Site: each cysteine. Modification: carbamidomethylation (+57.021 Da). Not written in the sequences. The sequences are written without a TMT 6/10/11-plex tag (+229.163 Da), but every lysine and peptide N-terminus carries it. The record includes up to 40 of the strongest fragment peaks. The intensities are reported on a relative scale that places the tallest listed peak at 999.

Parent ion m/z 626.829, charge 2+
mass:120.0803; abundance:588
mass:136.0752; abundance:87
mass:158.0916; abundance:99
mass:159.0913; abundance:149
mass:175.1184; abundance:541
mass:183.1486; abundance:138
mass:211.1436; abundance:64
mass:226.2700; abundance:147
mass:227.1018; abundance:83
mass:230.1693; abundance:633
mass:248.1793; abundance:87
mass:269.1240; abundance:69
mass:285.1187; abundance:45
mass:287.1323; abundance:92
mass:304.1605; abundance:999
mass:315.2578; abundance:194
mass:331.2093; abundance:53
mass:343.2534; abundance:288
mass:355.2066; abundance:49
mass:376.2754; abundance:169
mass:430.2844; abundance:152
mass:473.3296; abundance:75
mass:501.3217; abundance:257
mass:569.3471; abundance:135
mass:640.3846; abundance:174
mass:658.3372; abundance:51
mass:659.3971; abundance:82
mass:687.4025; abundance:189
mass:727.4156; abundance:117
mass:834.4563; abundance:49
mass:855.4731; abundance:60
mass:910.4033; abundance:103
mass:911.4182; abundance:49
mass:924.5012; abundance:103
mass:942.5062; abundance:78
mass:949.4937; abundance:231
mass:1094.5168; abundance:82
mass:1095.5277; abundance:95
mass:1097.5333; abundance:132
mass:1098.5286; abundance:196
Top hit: LSAWFDER, high
Modifications: only the fixed ones; Elemental formula: C55[13C]4H86N13[15N]O16; Monoisotopic mass: 1251.6451 Da; Explained intensity: 66%; Cleavages seen: 6 of 7; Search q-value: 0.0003; Protein: CMP-N-acetylneuraminate-beta-galactosamide-alpha-2,3-sialyltransferase 1 (ST3GAL1, Q11201); Protein positions: 70-77; Observed mass: 1251.643 Da; Order not fixed by the main ion series: F5-D6
Assignments:
120.08 imm F
158.09 y1-NH3
159.09 imm W
175.12 y1
230.17 whole tag
287.13 y2-NH3
304.16 y2
315.26 a1
343.25 b1
430.28 b2
473.33 a3
501.32 b3
687.40 b4
910.40 y7
949.49 b6

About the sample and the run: The sample was taken from Homo sapiens. Experimental condition: strain: SaOS-2; material: osteosarcoma cells; tmt mix: MST4 overexpression and empty vector control, three replicates each. The peptides come from proteins digested with trypsin. Spectra were recorded on Orbitrap Fusion using HCD fragmentation.